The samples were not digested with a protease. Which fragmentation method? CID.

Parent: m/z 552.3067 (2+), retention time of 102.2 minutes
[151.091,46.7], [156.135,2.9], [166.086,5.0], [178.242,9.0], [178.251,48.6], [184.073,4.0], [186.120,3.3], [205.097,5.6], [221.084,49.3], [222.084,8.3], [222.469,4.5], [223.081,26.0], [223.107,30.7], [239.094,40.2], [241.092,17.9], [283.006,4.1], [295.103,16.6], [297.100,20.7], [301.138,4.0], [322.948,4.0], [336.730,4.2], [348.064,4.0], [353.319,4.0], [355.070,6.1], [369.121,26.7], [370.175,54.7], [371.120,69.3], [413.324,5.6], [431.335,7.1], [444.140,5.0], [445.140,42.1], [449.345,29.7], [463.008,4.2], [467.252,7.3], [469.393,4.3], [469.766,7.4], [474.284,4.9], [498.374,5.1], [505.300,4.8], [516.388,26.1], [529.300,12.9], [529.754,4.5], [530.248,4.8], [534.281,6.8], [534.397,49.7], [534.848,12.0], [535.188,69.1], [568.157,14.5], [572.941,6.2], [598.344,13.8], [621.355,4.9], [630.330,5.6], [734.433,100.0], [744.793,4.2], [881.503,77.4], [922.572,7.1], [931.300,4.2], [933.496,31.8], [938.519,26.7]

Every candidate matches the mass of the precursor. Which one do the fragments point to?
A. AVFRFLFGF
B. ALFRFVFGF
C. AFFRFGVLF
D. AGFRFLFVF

Option A. Count the b and y ions that match: 12 for A, 7 for B, 3 for C and 3 for D.

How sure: almost certain, 99%
Fragment ions: y(1) = 166.086, y(2)-18 = 205.097, y(2) = 223.107, y(3) = 370.175, y(7)^2 = 467.252, b(8)^2 = 469.766, b(4) = 474.284, b(5) = 621.355, y(5) = 630.330, b(6) = 734.433, b(7) = 881.503, y(7) = 933.496, b(8) = 938.519